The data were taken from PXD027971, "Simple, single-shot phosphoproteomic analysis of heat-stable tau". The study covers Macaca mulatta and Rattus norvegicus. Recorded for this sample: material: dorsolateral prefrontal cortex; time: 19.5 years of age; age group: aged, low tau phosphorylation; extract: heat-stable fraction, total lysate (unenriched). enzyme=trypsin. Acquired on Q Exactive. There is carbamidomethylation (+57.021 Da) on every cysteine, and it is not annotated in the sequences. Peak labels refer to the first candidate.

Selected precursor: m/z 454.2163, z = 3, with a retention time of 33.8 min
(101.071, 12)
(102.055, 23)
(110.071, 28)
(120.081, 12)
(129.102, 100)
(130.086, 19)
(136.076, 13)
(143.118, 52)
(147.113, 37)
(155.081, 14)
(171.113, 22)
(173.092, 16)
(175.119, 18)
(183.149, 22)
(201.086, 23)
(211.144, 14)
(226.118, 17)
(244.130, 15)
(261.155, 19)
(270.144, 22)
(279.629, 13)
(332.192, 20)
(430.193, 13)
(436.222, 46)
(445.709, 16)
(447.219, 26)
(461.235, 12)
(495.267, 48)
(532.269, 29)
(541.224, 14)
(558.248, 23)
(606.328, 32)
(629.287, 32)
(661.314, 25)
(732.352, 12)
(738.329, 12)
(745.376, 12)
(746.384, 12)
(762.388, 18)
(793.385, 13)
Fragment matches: 101.071 -> immonium Q, 102.055 -> immonium E, 129.102 -> y1-18, 130.086 -> y1-17, 147.113 -> y1, 226.118 -> b2-18, 244.130 -> b2, 261.155 -> y2, 279.629 -> b5^2, 332.192 -> y3, 430.193 -> b4, 461.235 -> y4, 532.269 -> y5, 541.224 -> b5-17, 558.248 -> b5, 629.287 -> b6, 661.314 -> y6, 732.352 -> y7
Peptide candidates:
* KDDAQAAEAEANK (near certain, 99%)
PTMs: none; Formula: C54H89N17O24; Precursor mass error: +0.3 ppm; Intensity explained: 47%; Cleavages seen: 10 of 12; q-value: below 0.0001; Order not fixed by the main ion series: K1-D2, D3-A4